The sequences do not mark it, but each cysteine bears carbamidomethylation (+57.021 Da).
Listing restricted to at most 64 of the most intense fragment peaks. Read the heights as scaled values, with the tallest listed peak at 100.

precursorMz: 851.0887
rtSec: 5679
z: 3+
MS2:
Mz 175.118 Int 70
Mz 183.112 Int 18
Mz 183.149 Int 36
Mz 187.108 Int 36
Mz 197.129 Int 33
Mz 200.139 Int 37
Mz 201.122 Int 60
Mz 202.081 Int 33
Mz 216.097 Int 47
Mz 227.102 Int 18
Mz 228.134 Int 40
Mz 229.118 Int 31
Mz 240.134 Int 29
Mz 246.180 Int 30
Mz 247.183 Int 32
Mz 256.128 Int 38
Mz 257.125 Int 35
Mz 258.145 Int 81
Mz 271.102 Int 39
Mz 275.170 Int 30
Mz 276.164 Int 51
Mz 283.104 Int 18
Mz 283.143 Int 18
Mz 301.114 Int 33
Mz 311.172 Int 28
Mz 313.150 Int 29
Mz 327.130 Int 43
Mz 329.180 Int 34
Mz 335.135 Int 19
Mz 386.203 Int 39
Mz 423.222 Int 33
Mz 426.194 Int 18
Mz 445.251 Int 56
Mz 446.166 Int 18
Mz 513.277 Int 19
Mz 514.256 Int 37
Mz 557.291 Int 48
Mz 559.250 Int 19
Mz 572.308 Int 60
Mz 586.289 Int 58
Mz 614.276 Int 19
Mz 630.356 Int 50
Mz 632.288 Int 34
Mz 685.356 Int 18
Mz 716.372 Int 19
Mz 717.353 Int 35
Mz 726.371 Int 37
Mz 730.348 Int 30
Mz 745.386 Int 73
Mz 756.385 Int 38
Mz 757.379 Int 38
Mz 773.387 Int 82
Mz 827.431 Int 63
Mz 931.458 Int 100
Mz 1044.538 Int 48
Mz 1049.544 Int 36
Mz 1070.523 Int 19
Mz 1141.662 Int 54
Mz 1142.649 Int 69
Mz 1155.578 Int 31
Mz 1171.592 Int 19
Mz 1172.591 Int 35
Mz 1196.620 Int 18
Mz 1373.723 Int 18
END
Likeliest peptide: EGNYLAVGTSSAEVQLWDVQQQK as its M+1 isotope (high, 90%)
Modified residues: none
Molecular formula: C111H172N30O39
Monoisotopic mass: 2549.2398 Da
Cleavages seen: 7 of 22
Taxon: Homo sapiens
Residues whose order the peaks leave open: E1-N3, Y4-V14, V19-Q21, Q22-K23
Assigned peaks: 931.458 y7; 258.145 y2-NH3; 745.386 y6; 630.356 y5; 1044.538 y8; 228.134 internal-AVG; 386.203 y3-NH3; 514.256 y4-NH3; 1172.591 y9; 329.180 internal-AVGT; 301.114 b3; 1155.578 y9-NH3; 730.348 b7-NH3; 275.170 y2; 335.135 internal-GNY; 513.277 y4-H2O; 559.250 b5-H2O; 446.166 b4-H2O; 283.104 b3-H2O

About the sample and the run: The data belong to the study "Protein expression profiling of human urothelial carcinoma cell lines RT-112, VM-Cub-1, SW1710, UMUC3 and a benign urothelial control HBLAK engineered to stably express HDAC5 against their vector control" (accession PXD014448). The analysed material came from Homo sapiens. The study examines how stable lentiviral overexpression of HDAC5 changes the proteome of four urothelial carcinoma cell lines (RT112, VM-Cub-1, SW1710, UM-UC-3), each compared with its vector-only control. A benign immortalized urothelial cell line (HBLAK) with vector only was included as a non-cancerous reference. Conditions of this sample: strain: UM-UC-3; material: cultured cells; genotype: HDAC5 overexpression (lentiviral); health: urothelial carcinoma; medium: DMEM GlutaMAX with 10% fetal calf serum. Digest: trypsin. Spectra were recorded on Q Exactive using HCD fragmentation.